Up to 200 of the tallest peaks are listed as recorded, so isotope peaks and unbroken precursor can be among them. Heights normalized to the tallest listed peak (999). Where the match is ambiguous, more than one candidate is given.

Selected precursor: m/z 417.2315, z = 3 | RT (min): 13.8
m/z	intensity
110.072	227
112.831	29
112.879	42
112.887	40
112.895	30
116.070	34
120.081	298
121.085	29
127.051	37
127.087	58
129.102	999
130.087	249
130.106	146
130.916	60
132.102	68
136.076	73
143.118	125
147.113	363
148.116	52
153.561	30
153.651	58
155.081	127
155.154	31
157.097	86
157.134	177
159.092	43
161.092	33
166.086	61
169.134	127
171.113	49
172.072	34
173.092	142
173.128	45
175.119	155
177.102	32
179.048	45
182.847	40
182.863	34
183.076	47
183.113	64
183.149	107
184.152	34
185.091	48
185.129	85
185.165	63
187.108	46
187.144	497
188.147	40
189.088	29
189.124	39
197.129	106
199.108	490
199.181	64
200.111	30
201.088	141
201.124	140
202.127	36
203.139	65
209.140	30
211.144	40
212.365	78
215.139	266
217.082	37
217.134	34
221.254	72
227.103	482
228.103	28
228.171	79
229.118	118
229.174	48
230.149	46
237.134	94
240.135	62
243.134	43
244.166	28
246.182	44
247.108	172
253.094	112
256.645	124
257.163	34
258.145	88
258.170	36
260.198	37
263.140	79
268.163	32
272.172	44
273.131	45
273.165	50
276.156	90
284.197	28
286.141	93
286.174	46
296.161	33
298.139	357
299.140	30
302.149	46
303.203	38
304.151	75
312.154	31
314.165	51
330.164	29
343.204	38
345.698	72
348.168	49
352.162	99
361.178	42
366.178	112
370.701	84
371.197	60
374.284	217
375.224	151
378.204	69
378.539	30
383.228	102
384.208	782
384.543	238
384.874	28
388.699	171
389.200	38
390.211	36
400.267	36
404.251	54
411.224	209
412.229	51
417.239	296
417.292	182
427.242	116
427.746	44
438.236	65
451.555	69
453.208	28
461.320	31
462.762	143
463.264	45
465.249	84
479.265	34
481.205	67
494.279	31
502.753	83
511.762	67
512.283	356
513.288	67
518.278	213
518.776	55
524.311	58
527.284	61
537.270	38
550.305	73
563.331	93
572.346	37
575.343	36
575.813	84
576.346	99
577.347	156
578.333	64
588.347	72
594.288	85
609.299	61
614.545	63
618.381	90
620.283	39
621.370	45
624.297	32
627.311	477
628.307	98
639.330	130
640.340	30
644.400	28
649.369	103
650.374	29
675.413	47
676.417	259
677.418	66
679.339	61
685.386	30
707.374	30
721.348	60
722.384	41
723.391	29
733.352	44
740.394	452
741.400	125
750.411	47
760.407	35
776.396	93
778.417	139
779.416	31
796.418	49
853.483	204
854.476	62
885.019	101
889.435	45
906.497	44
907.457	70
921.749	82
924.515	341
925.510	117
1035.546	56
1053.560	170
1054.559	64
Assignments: y_1 = 147.113; y_2 = 276.156; y_3 = 375.224; y_4 = 512.283; y_4²⁺ = 256.645; y_5 = 627.311; y_6 = 740.394; y_6²⁺ = 370.701; y_7 = 853.483; y_7²⁺ = 427.242; y_8 = 924.515; y_8²⁺ = 462.762; y_9 = 1053.560; y_9²⁺ = 527.284; y_10²⁺ = 575.813; y_10³⁺ = 384.208; b_2 = 197.129; b_8²⁺ = 438.236; y_1-H2O = 129.102; y_1-NH3 = 130.087; y_2-H2O = 258.145; y_5-H2O = 609.299; y_6-H2O = 722.384; y_8-H2O = 906.497; y_9-H2O = 1035.546; y_9-H2O²⁺ = 518.278; a_2 = 169.134; precursor-H2O³⁺ = 411.224; int. PEA = 298.139; int. DHV = 352.162; int. IDH = 366.178; int. IDHV = 465.249; int. LIDH = 479.265; int. DHVE = 481.205; int. PEALI = 524.311; immonium H = 110.072; y_1-H2O isotope = 130.106; y_1 isotope = 148.116; int. PEA isotope = 299.140; y_10³⁺ isotope = 384.543; y_10³⁺ 2nd isotope = 384.874; y_7²⁺ isotope = 427.746; y_8²⁺ isotope = 463.264; y_4 isotope = 513.288; y_9-H2O²⁺ isotope = 518.776; y_6-H2O isotope = 723.391; y_6 isotope = 741.400; y_8 isotope = 925.510; y_9 isotope = 1054.559
Sequences that fit:
1. VPEALIDHVEK - 99%
PTMs: none
Chemical formula: C56H92N14O18
Monoisotopic mass: 1248.6714 Da
Backbone bonds with an ion: 10 of 10
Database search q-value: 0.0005
Taxon: Saccharomyces cerevisiae
Neutral mass: 1248.673 Da
Order taken from the database: none

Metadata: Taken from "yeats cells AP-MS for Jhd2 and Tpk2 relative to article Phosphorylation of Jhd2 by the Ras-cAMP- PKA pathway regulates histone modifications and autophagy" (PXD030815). Source organism: Saccharomyces cerevisiae. Experimental condition: material: affinity-purified protein complexes from cell lysate; medium: YPD rich medium; time: grown to OD600 1.0; extract: anti-FLAG or IgG bead affinity purification, on-bead trypsin digest. Proteolysis: trypsin. These are HCD spectra acquired on Q Exactive HF.